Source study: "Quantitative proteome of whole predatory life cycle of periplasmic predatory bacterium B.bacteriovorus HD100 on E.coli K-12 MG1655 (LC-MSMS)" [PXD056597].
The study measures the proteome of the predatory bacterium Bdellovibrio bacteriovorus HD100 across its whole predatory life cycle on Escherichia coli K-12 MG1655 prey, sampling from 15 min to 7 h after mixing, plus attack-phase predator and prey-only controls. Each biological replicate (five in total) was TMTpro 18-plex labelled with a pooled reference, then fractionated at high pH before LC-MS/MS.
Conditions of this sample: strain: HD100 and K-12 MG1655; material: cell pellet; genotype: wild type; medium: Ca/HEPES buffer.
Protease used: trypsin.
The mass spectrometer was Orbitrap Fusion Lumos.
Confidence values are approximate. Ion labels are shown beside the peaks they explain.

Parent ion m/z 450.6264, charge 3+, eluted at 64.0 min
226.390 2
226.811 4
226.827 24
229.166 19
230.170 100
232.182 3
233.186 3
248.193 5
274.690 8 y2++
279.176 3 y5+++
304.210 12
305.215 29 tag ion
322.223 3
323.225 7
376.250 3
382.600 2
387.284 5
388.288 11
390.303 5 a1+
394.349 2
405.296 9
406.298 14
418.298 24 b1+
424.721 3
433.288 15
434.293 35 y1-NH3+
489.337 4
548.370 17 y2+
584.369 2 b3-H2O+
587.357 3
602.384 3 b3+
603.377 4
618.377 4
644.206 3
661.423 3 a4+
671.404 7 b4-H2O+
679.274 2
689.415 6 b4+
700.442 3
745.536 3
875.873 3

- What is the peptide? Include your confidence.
    [+304.2071]-LPSSLPK[+304.2071] (probable)